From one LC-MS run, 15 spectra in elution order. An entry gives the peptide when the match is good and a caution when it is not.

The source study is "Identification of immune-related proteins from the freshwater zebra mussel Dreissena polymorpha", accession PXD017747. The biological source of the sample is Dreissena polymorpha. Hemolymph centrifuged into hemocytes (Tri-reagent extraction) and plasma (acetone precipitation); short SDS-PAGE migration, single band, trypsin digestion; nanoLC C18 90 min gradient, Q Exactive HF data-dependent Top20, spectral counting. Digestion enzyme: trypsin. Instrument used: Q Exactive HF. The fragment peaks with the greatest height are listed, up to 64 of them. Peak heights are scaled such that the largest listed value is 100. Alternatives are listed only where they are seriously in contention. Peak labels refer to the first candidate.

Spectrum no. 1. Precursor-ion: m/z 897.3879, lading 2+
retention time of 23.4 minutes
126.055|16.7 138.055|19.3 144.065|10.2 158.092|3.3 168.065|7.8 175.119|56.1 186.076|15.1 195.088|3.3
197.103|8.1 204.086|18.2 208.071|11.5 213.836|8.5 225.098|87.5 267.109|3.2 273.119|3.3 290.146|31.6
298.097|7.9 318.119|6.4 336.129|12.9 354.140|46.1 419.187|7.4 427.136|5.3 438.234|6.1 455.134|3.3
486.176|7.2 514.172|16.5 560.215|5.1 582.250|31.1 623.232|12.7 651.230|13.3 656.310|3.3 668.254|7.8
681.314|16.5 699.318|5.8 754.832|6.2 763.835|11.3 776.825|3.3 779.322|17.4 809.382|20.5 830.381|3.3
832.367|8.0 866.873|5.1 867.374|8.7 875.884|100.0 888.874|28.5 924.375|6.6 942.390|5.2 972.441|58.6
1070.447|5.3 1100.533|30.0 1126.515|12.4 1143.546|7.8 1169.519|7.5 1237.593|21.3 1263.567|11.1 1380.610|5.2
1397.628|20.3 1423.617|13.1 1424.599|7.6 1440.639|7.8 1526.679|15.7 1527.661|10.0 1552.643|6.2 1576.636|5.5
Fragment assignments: y1 +R (175.119), y2 +D (290.146), y3 +E (419.187), y4 +Y (582.250), y5 +V (681.314), y6 +Q (809.382), y7 +Y (972.441), y8 +K[+43.0058] (1143.546), y10 +C[+57.0215]H (1440.639), b2 +SH (225.098), b3 +E (354.140), b4 +C[+57.0215] (514.172), b5 +H (651.230), y1-NH3 (158.092), y2-NH3 (273.119), y8-NH3 (1126.515), y9-NH3 (1263.567), y10-NH3 (1423.617), y11-NH3 (1552.643), y11-NH3++ (776.825), b3-H2O (336.129), a2 (197.103), a4 (486.176), a5 (623.232), p-NH3++ (888.874), int. HE (267.109), int. C[+57.0215]H (298.097), int. HEC[+57.0215] (427.136)
Assignment: SHEC[+57.0215]HK[+43.0058]YQVYEDR
Match confidence: high
Other possibilities: nothing close

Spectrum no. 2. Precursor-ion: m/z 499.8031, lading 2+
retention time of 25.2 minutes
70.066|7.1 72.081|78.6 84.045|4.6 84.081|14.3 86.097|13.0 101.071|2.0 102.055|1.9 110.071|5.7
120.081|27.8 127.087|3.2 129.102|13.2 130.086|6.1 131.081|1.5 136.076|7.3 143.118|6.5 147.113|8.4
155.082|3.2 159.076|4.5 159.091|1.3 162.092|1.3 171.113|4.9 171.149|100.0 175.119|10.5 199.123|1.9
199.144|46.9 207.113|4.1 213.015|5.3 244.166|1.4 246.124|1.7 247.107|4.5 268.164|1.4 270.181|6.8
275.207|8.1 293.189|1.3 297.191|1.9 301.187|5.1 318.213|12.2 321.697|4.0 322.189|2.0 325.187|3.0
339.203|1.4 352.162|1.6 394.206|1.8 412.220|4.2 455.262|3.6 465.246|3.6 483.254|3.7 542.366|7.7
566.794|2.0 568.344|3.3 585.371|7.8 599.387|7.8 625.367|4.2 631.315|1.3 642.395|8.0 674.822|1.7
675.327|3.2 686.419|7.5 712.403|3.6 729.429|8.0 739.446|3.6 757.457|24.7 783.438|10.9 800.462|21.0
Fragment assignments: y1 +K (147.113), y2 +K[+43.0058] (318.213), y5 +PGI (585.371), y5++ (293.189), y6 +G (642.395), y6++ (321.697), y7 +S (729.429), y8 +A (800.462), b2 +VV (199.144), b3 +A (270.181), y1-H2O (129.102), y1-NH3 (130.086), y2-NH3 (301.187), y5-NH3 (568.344), y6-NH3 (625.367), y7-NH3 (712.403), y8-NH3 (783.438), b4-H2O (339.203), a2 (171.149), int. GP-CO (127.087), int. AS-CO (131.081), int. VA-CO (143.118), int. GP (155.082), int. AS (159.076), int. VA (171.113), int. PGI (268.164), int. GPGI (325.187), immonium P (70.066), immonium V (72.081), immonium K-NH3 (84.081), immonium L/I (86.097)
Assignment: VVASGPGIK[+43.0058]K
Match confidence: high
Other possibilities: nothing close

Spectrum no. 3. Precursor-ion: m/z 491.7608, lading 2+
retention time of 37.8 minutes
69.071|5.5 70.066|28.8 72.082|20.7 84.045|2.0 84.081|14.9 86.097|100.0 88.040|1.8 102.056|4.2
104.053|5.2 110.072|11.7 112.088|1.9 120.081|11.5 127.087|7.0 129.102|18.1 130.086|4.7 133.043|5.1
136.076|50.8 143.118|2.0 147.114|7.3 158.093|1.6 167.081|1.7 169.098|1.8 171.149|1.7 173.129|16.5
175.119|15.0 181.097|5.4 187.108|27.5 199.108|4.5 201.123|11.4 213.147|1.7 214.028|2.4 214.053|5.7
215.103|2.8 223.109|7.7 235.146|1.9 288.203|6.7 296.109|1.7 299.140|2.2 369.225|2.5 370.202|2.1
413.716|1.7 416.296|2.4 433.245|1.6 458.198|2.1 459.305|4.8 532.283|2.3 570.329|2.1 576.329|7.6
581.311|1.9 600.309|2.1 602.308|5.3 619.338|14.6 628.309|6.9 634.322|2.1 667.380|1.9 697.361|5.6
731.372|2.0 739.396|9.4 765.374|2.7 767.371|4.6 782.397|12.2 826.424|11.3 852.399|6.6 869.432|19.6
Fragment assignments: y1 +R (175.119), y2 +L (288.203), y3 +K[+43.0058] (459.305), y4 +C[+57.0215] (619.338), y5 +Y (782.397), y6 +S (869.432), b2 +IS (201.123), y1-NH3 (158.093), y4-NH3 (602.308), y5-NH3 (765.374), y6-NH3 (852.399), a2 (173.129), immonium L/I (86.097), immonium R-NH3 (112.088), immonium C(cam) (133.043), immonium Y (136.076)
Assignment: ISYC[+57.0215]K[+43.0058]LR
Match confidence: high
Other possibilities: nothing close

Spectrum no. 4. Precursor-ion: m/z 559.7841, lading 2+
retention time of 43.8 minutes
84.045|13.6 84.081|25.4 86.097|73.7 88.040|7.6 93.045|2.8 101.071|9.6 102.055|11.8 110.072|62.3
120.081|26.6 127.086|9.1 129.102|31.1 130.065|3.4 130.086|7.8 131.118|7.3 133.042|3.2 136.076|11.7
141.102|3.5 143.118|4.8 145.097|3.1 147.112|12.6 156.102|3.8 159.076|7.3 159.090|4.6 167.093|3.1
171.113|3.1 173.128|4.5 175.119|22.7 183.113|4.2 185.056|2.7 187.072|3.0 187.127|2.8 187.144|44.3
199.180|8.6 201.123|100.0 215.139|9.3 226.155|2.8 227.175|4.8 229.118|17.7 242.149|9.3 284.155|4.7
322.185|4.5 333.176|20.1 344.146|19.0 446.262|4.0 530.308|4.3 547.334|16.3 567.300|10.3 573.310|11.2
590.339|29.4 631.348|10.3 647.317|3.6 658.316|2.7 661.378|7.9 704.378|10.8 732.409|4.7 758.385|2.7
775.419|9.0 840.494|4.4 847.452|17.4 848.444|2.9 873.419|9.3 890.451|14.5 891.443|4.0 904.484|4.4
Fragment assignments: y1 +R (175.119), y2 +F (322.185), y4 +PK[+43.0058] (590.339), y5 +N (704.378), y6 +A (775.419), y7 +D (890.451), b2 +DI (229.118), b3 +D (344.146), y4-NH3 (573.310), y6-NH3 (758.385), y7-NH3 (873.419), a1 (88.040), a2 (201.123), int. DA-CO (159.076), int. DA (187.072), immonium L/I (86.097), immonium F (120.081)
Assignment: DIDANPK[+43.0058]FR
Match confidence: high
Other possibilities: nothing close

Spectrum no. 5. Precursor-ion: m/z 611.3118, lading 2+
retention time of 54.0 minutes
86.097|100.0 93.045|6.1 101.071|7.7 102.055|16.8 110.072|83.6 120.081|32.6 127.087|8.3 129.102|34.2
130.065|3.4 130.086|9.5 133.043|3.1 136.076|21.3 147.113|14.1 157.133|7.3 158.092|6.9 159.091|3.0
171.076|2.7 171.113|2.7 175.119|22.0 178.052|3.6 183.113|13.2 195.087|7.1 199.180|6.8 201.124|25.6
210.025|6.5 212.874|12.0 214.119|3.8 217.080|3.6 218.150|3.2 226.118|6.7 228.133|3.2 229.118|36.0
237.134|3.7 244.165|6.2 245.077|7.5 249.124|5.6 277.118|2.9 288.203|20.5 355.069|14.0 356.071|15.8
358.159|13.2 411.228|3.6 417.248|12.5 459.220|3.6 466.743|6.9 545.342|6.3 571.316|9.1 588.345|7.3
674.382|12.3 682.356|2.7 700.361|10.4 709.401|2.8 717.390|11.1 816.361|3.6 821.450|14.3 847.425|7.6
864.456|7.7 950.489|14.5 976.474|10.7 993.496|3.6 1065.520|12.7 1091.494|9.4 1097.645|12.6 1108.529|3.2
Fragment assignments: y1 +R (175.119), y2 +L (288.203), y3 +E (417.248), y4 +K[+43.0058] (588.345), y5 +E (717.390), y6 +F (864.456), y7 +E (993.496), y8 +D (1108.529), b2 +LD (229.118), b3 +E (358.159), y1-NH3 (158.092), y4-NH3 (571.316), y5-NH3 (700.361), y6-NH3 (847.425), y7-NH3 (976.474), y8-NH3 (1091.494), a2 (201.124), int. DE-CO (217.080), int. DE (245.077), int. EF-CO (249.124), int. EF (277.118), immonium L/I (86.097), immonium E (102.055), immonium F (120.081)
Assignment: LDEFEK[+43.0058]ELR
Match confidence: high
Other possibilities: nothing close

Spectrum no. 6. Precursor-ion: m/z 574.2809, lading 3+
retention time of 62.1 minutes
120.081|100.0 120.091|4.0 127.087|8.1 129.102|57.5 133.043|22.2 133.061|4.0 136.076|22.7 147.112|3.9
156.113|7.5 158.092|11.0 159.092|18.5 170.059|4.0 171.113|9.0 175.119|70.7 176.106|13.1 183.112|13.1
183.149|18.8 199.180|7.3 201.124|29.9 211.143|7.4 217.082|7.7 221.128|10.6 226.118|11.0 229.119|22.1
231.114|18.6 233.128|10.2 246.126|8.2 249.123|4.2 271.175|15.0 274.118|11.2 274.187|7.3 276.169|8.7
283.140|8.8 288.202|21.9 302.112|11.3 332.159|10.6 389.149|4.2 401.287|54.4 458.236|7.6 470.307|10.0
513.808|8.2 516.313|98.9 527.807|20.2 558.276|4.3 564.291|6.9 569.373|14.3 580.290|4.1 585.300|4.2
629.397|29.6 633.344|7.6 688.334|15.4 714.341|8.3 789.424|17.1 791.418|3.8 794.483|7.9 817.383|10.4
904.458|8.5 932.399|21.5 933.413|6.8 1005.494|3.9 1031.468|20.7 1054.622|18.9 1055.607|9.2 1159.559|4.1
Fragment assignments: y1 +R (175.119), y2 +V (274.187), y6 (688.334), y7 +E (817.383), y8 +D (932.399), y9 +V (1031.468), y10 +K (1159.559), y10++ (580.290), b2 +ID (229.119), b6 (789.424), b7 +D (904.458), y1-NH3 (158.092), a2 (201.124), immonium F (120.081), immonium W (159.092)
Assignment: IDWFKVDEN[+0.9840]GNQVR
Match confidence: moderate
Other possibilities: IDWFKVDENGN[+0.9840]QVR, very low; IDWFKVDENGNQ[+0.9840]VR, very low
Same sequence; the site is what is uncertain.

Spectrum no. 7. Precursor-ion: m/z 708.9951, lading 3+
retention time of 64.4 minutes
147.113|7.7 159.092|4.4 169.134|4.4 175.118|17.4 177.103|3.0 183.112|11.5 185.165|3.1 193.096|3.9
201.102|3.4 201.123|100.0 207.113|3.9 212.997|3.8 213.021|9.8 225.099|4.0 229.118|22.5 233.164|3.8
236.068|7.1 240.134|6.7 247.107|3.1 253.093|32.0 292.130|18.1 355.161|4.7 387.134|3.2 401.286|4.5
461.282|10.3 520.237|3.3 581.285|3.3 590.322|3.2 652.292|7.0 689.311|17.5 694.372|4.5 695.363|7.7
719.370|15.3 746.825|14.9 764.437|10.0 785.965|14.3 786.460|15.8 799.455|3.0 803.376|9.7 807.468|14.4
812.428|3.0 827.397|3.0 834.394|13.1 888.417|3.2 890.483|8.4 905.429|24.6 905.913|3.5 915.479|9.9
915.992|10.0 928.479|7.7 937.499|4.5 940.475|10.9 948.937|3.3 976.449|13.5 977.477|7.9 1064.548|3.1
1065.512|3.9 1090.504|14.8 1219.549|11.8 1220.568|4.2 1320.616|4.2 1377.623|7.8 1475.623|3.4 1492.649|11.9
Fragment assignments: none made
Assignment: no reliable match

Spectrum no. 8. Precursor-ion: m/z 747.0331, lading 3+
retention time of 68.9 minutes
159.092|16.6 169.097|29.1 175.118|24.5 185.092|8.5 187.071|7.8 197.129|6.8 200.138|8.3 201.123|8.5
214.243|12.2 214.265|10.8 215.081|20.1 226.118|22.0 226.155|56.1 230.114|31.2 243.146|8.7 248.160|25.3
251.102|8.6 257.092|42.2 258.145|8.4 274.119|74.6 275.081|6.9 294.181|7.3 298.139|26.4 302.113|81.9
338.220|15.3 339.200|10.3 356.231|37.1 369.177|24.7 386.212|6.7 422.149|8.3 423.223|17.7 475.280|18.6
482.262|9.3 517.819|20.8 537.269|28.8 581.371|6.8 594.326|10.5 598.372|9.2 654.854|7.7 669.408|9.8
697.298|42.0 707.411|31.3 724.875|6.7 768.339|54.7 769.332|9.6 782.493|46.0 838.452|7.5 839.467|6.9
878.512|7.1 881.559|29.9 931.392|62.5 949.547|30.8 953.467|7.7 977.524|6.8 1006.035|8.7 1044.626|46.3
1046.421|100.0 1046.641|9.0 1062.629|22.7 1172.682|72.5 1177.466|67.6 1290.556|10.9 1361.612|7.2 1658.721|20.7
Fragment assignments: y3 +FEK (423.223), y4 +N (537.269), y5 +C[+57.0215] (697.298), y6 +A (768.339), y7 +Y (931.392), y8 +D (1046.421), y9 +M (1177.466), y10 +L (1290.556), b2 +KN (243.146), b3 +L (356.231), b8 (878.512), b9 +A (949.547), b9++ (475.280), b10 +L (1062.629), b12++ +MD (654.854), y2-H2O (258.145), b2-NH3 (226.118), b3-H2O (338.220), b3-NH3 (339.200), b10-H2O (1044.626), int. DA (187.071), int. LT[-18.0106] (197.129), int. KP (226.155), int. C[+57.0215]N (275.081), int. C[+57.0215]NF (422.149)
Assignment: KNLT[-18.0106]KPVDALMDYAC[+57.0215]NFEK
Match confidence: low
Other possibilities: KNLTKPVD[-18.0106]ALMDYAC[+57.0215]NFEK, very low
Same sequence; the site is what is uncertain.

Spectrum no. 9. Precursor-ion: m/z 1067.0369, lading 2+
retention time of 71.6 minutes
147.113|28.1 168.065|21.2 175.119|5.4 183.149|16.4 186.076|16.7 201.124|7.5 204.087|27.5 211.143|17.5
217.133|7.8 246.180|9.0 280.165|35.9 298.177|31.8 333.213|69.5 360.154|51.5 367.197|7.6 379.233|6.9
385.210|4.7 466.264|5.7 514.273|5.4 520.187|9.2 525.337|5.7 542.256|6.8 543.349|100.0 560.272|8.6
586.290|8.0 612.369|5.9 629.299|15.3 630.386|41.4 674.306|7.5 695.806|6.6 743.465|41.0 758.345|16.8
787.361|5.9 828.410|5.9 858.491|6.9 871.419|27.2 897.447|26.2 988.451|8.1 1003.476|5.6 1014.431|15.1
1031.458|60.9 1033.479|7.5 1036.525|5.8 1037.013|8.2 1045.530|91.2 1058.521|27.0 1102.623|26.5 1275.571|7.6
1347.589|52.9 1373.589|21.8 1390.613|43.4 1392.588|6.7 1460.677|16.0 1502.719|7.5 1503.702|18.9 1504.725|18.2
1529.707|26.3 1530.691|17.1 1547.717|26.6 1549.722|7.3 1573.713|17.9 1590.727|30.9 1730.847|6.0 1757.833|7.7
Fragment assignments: y1 +K (147.113), y2 +V (246.180), y3 +S (333.213), y5 +PI (543.349), y6 +S (630.386), y7 +I (743.465), y8 +D (858.491), y10 +PF (1102.623), b4 (514.273), b5 +D (629.299), b6 +E (758.345), b7 +L (871.419), b8 +C[+57.0215] (1031.458), b10 +PF (1275.571), b11 +D (1390.613), b11++ (695.806), b12 +I (1503.702), b13 +S (1590.727), y5-H2O (525.337), y6-H2O (612.369), b8-NH3 (1014.431), b11-NH3 (1373.589), b13-NH3 (1573.713), b13-NH3++ (787.361), p-NH3++ (1058.521), int. PI-CO (183.149), int. IS (201.124), int. PI (211.143), int. ISP-H2O (280.165), int. ISP (298.177), int. PFD (360.154), int. SPIS (385.210), int. C[+57.0215]PFD (520.187), int. PFDIS (560.272)
Assignment: K[+43.0058]ARDDELC[+57.0215]PFDISPISVK
Match confidence: high
Other possibilities: nothing close

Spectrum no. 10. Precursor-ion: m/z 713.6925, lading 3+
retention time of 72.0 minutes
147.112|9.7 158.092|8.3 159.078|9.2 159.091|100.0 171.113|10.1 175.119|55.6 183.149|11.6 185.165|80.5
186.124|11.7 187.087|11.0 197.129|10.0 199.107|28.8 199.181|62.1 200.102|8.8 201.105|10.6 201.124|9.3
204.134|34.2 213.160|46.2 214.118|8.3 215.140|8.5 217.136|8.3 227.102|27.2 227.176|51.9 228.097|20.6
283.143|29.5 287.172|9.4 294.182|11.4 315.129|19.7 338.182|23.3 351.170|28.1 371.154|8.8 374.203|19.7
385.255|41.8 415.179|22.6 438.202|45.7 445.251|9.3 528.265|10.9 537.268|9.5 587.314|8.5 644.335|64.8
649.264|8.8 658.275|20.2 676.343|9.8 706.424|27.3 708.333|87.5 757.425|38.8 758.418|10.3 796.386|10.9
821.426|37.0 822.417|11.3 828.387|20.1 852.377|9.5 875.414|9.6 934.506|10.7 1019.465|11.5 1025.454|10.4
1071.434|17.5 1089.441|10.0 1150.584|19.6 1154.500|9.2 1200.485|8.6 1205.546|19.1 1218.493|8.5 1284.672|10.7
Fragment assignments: y1 +K (147.112), y2 +G (204.134), y3 +M[+15.9949] (351.170), y4 +S (438.202), y5 +V (537.268), y7 +GN (708.333), y8 +L (821.426), y9 +L (934.506), b10 (1019.465), b11 +W (1205.546), y2-H2O (186.124), y3-CH4SO (287.172), y4-CH4SO (374.203), y6-CH4SO (587.314), y7-CH4SO (644.335), y8-CH4SO (757.425), y12-CH4SO (1284.672), b3-H2O (228.097), b4-H2O (315.129), int. PMW (415.179), int. PMWL (528.265), immonium W (159.091)
Assignment: SGTSGSWKPMWLLGNVSM[+15.9949]GK
Match confidence: high
Other possibilities: nothing close

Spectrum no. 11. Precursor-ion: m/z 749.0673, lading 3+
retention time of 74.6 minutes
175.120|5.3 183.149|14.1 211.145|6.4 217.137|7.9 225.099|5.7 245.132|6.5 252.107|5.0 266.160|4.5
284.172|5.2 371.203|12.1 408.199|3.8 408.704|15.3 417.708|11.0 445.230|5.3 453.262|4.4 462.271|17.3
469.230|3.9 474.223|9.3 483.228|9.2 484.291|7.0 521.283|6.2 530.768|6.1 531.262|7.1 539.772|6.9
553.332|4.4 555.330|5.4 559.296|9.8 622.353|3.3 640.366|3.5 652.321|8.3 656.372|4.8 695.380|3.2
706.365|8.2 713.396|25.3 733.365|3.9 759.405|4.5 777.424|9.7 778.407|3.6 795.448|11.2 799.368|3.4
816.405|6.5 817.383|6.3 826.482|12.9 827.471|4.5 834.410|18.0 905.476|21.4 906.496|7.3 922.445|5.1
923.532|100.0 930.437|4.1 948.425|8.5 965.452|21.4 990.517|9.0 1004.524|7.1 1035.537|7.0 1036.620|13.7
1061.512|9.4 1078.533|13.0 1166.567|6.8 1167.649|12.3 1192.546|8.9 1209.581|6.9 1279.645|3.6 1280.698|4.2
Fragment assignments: y2 +HK (284.172), y3 +S (371.203), y4 +L (484.291), y5 +A (555.330), y6 +T (656.372), y7 +G (713.396), y8 +L (826.482), y9 +P (923.532), y9++ (462.271), y10 +L (1036.620), y11 +M (1167.649), b6 (733.365), b7 +T (834.410), b7++ (417.708), b8 +M (965.452), b8++ (483.228), b9 +L (1078.533), b9++ (539.772), b10 +M (1209.581), y2-H2O (266.160), y7-H2O (695.380), y9-NH3 (906.496), y9-H2O++ (453.262), b7-H2O (816.405), b7-NH3 (817.383), b7-H2O++ (408.704), b8-NH3 (948.425), b8-H2O++ (474.223), b9-NH3 (1061.512), b9-H2O++ (530.768), b9-NH3++ (531.262), b10-NH3 (1192.546), int. LP-CO (183.149), int. LP (211.145), int. ML-CO (217.137), int. SH (225.099), int. ML (245.132), int. PLGTAL (553.332)
Assignment: [+43.0058]-KKGDFNTMLMLPLGTALSHK
Match confidence: low
Other possibilities: KK[+43.0058]GDFNTMLMLPLGTALSHK, low
Same sequence; the site is what is uncertain.

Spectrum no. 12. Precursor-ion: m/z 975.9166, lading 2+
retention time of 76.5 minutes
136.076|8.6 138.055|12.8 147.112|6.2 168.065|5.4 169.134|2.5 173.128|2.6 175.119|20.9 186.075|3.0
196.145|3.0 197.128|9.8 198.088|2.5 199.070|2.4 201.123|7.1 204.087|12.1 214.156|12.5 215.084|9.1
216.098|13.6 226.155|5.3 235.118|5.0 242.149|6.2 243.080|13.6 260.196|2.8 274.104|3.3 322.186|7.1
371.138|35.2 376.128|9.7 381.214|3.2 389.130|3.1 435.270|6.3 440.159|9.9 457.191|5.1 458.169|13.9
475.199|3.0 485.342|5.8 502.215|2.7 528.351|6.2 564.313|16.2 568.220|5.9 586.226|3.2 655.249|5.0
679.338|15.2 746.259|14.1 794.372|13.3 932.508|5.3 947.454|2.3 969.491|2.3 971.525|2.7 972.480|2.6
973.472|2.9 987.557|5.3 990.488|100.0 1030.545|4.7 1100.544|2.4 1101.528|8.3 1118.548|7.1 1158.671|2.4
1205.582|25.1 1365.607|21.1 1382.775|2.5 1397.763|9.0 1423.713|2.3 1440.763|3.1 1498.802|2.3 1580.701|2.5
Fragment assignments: y1 +R (175.119), y2 +F (322.186), y3 +L (435.270), y4 +E (564.313), y5 +D (679.338), y6 +D (794.372), y8 +PV (990.488), y9 +Q (1118.548), y10 +S (1205.582), y11 +C[+57.0215] (1365.607), y13 +SQ (1580.701), b2 +C[+39.9949]V (243.080), b3 +Q (371.138), b4 +S (458.169), b5 +Q (586.226), b6 +C[+57.0215] (746.259), y8-H2O (972.480), y9-H2O (1100.544), y9-NH3 (1101.528), b4-H2O (440.159), b5-H2O (568.220), a2 (215.084), int. PV-CO (169.134), int. PV (197.128), int. QS-H2O (198.088), int. QS (216.098), int. SQC[+57.0215] (376.128)
Assignment: C[+39.9949]VQSQC[+57.0215]SQPVDDELFR
Match confidence: moderate
Other possibilities: nothing close

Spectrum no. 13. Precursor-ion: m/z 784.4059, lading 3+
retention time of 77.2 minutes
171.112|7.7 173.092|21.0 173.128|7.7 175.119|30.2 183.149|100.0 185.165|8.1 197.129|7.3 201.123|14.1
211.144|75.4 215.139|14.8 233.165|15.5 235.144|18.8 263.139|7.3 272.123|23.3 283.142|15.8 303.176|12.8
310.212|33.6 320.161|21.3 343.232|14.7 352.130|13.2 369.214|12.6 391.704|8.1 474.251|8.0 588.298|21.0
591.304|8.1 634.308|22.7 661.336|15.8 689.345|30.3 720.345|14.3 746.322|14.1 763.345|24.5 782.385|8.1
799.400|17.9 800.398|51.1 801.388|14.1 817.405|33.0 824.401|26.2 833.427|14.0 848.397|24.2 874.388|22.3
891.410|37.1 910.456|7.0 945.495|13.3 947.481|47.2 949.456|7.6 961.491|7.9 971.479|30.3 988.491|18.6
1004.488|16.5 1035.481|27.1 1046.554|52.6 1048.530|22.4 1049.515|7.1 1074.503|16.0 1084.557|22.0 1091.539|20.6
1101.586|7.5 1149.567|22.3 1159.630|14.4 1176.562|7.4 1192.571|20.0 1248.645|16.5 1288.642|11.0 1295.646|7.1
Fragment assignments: y1 +R (175.119), y2 +Q (303.176), y4 +C[+57.0215]K[+43.0058] (634.308), y5 +E (763.345), y6 +Q (891.410), y7 +L (1004.488), y8 +S (1091.539), y9 +T (1192.571), b9 (947.481), b9++ (474.251), b10 +V (1046.554), b11 +L (1159.630), y5-NH3 (746.322), y6-NH3 (874.388), y8-NH3 (1074.503), y10-NH3 (1288.642), y15-NH3++ (910.456), b8-H2O++ (391.704), int. TAF (320.161)
Assignment: KSDPSLTAFVLTSLQEC[+57.0215]K[+43.0058]QR
Match confidence: high
Other possibilities: nothing close

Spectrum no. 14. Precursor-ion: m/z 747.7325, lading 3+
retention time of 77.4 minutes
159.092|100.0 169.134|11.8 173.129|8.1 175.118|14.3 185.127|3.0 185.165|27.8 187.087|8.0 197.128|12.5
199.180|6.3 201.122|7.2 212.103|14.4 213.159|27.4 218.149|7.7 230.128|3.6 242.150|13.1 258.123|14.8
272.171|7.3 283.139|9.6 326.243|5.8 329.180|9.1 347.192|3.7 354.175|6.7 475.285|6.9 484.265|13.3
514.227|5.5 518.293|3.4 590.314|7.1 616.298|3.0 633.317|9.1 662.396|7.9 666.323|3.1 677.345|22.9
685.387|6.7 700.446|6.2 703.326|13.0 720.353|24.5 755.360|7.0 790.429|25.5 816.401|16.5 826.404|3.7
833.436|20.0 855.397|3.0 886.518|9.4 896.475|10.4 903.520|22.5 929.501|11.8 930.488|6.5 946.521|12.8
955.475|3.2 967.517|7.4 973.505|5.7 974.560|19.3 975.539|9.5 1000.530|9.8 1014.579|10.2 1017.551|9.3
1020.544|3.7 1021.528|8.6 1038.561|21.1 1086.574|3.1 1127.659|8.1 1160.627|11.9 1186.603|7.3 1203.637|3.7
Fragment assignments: y2 +AK (218.149), y3 +E (347.192), y4 +K[+43.0058] (518.293), y5 +D (633.317), y6 +S (720.353), y7 +L (833.436), y8 +I (946.521), y9 +A (1017.551), y10 +W (1203.637), b2 +VI (213.159), b3 +L (326.243), b7 (685.387), b9 +PN (896.475), b10 +A (967.517), b11 +A (1038.561), y2-NH3 (201.122), y3-H2O (329.180), y5-NH3 (616.298), y6-NH3 (703.326), y7-NH3 (816.401), y8-NH3 (929.501), y9-NH3 (1000.530), y10-NH3 (1186.603), b11-H2O (1020.544), b11-NH3 (1021.528), a2 (185.165), int. AI (185.127), int. PN (212.103), int. AW-CO (230.128), int. LQ (242.150), int. AW (258.123), int. PNA (283.139), int. PNAA (354.175), immonium W (159.092)
Assignment: VILQSGSPNAAWAILSDK[+43.0058]EAK
Match confidence: high
Other possibilities: nothing close

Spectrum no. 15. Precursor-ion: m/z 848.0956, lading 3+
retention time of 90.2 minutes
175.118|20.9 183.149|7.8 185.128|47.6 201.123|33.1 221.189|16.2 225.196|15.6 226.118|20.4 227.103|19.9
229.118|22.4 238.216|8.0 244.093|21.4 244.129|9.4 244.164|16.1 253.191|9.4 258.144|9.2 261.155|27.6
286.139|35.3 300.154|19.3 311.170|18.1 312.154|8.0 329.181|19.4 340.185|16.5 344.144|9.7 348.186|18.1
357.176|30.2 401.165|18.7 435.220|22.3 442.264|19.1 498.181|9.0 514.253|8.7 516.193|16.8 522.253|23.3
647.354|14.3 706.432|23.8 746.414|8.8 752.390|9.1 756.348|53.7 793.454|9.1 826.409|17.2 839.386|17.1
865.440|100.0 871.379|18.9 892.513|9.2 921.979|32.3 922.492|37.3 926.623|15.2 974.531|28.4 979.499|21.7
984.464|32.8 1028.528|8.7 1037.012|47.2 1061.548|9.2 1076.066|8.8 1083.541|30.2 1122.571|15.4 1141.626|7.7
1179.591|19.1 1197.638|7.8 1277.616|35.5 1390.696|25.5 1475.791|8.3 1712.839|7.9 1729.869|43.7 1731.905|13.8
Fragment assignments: y2 +NK (261.155), y3 +S (348.186), y4 +S (435.220), y5 +S (522.253), y7 +SF (756.348), y8 +D (871.379), y9 +L (984.464), y10 +V (1083.541), y11 +H[+57.0215] (1277.616), y12 +L (1390.696), y13++ +I (752.390), y15 +PE (1729.869), y15++ (865.440), y16++ +L (921.979), y17++ +D (979.499), y18++ +D (1037.012), y21++ +DGL (1179.591), b2 +LA (185.128), b3 +D (300.154), b4 +G (357.176), y2-NH3 (244.129), y15-NH3 (1712.839), a4 (329.181), int. LD-CO (201.123), int. PE (227.103), int. LD (229.118), int. ADG (244.093), int. DGL (286.139), int. LPE (340.185), int. LDD (344.144), int. DGLD (401.165), int. PEILH[+57.0215] (647.354), int. PEILH[+57.0215]V (746.414)
Assignment: LADGLDDLPEILH[+57.0215]VLDSFSSSNK
Match confidence: high
Other possibilities: nothing close